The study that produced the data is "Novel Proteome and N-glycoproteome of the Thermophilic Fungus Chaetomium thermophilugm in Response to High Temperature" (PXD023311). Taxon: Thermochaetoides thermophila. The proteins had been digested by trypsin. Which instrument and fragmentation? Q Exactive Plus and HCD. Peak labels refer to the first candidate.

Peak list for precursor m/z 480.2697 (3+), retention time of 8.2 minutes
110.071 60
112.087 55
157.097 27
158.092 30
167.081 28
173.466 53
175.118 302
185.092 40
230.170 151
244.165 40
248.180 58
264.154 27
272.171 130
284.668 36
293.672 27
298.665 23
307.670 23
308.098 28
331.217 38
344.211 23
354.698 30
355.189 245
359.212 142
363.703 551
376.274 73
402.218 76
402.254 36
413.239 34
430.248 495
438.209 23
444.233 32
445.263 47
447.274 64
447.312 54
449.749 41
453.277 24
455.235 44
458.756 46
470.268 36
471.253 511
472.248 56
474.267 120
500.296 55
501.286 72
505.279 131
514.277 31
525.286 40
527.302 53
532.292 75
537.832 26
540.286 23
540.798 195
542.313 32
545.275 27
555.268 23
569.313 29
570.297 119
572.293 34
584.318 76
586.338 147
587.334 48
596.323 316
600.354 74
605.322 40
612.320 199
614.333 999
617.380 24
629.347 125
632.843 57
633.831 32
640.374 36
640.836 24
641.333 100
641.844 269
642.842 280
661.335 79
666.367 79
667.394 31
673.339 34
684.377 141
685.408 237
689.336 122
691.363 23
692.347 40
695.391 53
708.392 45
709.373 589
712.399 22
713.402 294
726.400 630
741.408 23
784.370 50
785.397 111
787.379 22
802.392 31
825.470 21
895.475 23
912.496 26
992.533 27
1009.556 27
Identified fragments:
614.333	b4
726.400	y6
709.373	y6-NH3
363.703	y6²⁺
430.248	b2
596.323	b4-H2O
175.118	y1
713.402	b5
355.189	y6-NH3²⁺
685.408	a5
612.320	y5-NH3
540.798	y10²⁺
230.170	whole tag
586.338	a4
359.212	b1
505.279	y9²⁺
272.171	y2
629.347	y5
474.267	p-H2O³⁺
584.318	b9²⁺
632.843	b10²⁺
112.087	imm R-NH3
527.302	b3
695.391	b5-H2O
708.392	y6-H2O
455.235	int PSNR
185.092	int PS
525.286	y4-NH3
331.217	a1
402.254	a2
413.239	y7²⁺
542.313	y4
158.092	y1-NH3
354.698	y6-H2O²⁺
167.081	int PS-H2O
1009.556	y9
157.097	int PS-CO
992.533	y9-NH3
912.496	y8
895.475	y8-NH3
825.470	y7
Possible sequences:
#1 (+229.16)-EAPSVPSNRPR (99%)
Precursor error: -1.3 ppm | Intensity explained: 65% | Cleavages seen: 9 of 10 | From protein: Putative inositol polyphosphate protein (CTHT_0061260, G0SF95) | Location: 178-188 | Species: Chaetomium thermophilum | Observed mass: 1437.787 Da | Stretches of unproven order: N8-R9